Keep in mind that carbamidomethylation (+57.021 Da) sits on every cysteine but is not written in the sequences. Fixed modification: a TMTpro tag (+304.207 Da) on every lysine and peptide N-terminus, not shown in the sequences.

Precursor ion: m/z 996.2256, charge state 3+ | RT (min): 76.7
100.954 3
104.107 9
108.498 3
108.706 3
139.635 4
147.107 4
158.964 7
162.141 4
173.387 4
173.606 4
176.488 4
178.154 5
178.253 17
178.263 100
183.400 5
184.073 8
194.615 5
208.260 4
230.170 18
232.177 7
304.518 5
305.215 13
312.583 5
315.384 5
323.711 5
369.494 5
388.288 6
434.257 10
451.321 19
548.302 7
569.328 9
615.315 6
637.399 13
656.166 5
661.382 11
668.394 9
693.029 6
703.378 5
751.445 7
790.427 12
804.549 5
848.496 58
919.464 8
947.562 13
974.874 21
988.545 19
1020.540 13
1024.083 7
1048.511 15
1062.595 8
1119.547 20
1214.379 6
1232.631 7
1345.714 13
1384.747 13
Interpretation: ENLEEEAIIM[+15.9949]KDVPNWK
Conf.: 90%
Mods: oxidation on M10
Molecular formula: C115[13C]21H219N25[15N]6O40S
Calculated mass: 2985.6303 Da
Error: +8.3 ppm
Cleavages seen: 15 of 16
From protein: NADH dehydrogenase [ubiquinone] 1 alpha subcomplex subunit 13 (Ndufa13, Q9ERS2)
Location: 89-105
Species: Mus musculus
Precursor neutral mass: 2985.655 Da
Order not fixed by the main ion series: M10-K11
Assignments: 305.215 intact tag | 434.257 b1 | 451.321 y1 | 548.302 b2 | 637.399 y2 | 661.382 b3 | 751.445 y3 | 790.427 b4 | 848.496 y4 | 919.464 b5 | 947.562 y5 | 1020.540 b12^2+ | 1048.511 b6 | 1062.595 y6 | 1119.547 b7 | 1232.631 b8 | 1345.714 b9

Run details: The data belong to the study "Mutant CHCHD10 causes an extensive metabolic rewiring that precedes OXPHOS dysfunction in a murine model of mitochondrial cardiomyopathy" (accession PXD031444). This sample is of Mus musculus origin. Sample details: material: heart. Proteolysis was carried out with trypsin. Instrument and fragmentation method: Orbitrap Fusion Lumos, HCD.